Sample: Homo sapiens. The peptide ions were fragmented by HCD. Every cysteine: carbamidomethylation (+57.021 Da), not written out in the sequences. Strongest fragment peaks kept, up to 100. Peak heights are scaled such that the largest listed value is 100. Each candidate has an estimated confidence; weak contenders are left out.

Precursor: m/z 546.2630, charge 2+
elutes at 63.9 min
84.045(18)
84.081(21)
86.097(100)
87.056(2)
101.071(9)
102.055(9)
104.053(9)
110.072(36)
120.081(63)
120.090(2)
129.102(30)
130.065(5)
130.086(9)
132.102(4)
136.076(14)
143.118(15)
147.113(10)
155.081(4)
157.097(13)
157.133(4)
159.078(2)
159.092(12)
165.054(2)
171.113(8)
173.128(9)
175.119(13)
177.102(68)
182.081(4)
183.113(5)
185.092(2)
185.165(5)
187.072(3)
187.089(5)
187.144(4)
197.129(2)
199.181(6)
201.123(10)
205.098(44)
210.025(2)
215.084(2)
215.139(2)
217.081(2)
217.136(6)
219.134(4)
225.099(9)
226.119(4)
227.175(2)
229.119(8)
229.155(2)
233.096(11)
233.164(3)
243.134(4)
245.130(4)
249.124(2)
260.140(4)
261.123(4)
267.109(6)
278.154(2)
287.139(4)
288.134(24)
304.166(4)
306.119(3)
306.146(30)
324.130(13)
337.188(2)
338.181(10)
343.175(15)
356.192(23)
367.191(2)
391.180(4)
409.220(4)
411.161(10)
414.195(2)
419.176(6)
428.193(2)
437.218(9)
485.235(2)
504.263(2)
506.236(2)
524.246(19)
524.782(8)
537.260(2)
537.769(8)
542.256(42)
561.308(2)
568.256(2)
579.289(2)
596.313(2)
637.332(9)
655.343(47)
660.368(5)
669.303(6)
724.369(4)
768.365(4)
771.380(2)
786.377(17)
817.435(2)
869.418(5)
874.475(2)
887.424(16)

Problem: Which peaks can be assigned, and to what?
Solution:
y1 +I	132.102
y2 +S	219.134
y3 +H	356.192
y4 +E	485.235
y5 +G	542.256
y6 +I	655.343
y7 +M	786.377
y8 +T	887.424
b2 +GF	205.098
b3 +T	306.146
y2-H2O	201.123
y3-H2O	338.181
y5-H2O	524.246
y6-H2O	637.332
y7-H2O	768.365
y8-H2O	869.418
b2-H2O	187.089
b3-H2O	288.134
b4-H2O	419.176
b8-H2O^2	428.193
a2	177.102
a3	278.154
parent-H2O^2	537.260
int. IG-CO	143.118
int. IG	171.113
int. GE	187.072
int. TM-H2O	215.084
int. MI-CO	217.136
int. HS	225.099
int. TM	233.096
int. MI	245.130
int. FT	249.124
int. EH	267.109
int. GEH-H2O	306.119
int. GEH	324.130
int. GEHS	411.161
E-H2O immonium	84.045
L/I immonium	86.097
E immonium	102.055
M immonium	104.053
H immonium	110.072
F immonium	120.081

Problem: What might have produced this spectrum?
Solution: GFTMIGEHSI - secure, 99%

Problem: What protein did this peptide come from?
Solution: Complement decay-accelerating factor (CD55, P08174), residues 256 to 265.

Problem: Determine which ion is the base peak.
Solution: The ion at m/z 86.097 is L/I immonium, corresponding to the immonium ion of leucine or isoleucine.

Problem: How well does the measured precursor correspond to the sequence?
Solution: theoretical_mz=546.2631; error=-0.3 ppm.